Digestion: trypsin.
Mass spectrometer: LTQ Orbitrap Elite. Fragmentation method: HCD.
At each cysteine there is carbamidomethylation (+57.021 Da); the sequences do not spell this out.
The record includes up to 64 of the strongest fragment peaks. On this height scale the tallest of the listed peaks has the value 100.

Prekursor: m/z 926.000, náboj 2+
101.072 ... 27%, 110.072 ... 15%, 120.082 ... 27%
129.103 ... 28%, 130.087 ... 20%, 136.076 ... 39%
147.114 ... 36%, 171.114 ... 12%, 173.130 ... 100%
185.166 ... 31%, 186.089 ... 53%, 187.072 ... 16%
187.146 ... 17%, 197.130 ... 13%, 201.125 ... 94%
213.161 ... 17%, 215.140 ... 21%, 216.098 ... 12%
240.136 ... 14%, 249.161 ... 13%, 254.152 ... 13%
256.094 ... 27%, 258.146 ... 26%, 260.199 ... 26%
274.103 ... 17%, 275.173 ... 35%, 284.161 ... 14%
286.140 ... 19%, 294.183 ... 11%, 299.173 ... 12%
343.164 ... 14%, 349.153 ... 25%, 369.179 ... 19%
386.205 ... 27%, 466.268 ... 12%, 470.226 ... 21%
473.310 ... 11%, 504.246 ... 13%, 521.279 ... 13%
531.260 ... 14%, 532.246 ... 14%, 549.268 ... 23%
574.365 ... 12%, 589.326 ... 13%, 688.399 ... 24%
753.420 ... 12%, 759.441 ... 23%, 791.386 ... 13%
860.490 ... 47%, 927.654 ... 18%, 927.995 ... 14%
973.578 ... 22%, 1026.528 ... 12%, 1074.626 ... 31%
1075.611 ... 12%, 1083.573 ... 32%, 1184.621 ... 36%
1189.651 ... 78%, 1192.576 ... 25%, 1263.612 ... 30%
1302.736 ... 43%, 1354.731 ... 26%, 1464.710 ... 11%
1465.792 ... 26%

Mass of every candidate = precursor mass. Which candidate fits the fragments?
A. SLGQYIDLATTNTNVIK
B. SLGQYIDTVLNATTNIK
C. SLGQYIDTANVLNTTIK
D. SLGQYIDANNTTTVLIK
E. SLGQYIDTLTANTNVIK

E
A count of matched b and y ions gives 13 for A, 11 for B, 11 for C, 10 for D and 16 for E.

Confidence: 0.99
Marked peaks: 173.130 a2, 201.125 b2, 1189.651 y11, 186.089 internal-GQ, 860.490 y8, 1302.736 y12, 136.076 immonium Y, 147.114 y1, 185.166 internal-VI-CO, 1074.626 y10, 129.103 y1-H2O, 101.072 immonium Q, 386.205 b4, 258.146 b3, 260.199 y2, 1465.792 y13, 349.153 internal-GQY, 688.399 y6, 549.268 b5, 759.441 y7, 973.578 y9, 215.140 internal-TL, 130.087 y1-NH3, 369.179 b4-NH3, 213.161 internal-VI, 187.146 internal-TL-CO, 532.246 b5-NH3, 240.136 b3-H2O, 531.260 b5-H2O, 197.130 internal-TL-H2O, 521.279 a5, 574.365 y5, 171.114 internal-LG, 216.098 internal-NT, 299.173 internal-LGQ, 473.310 y4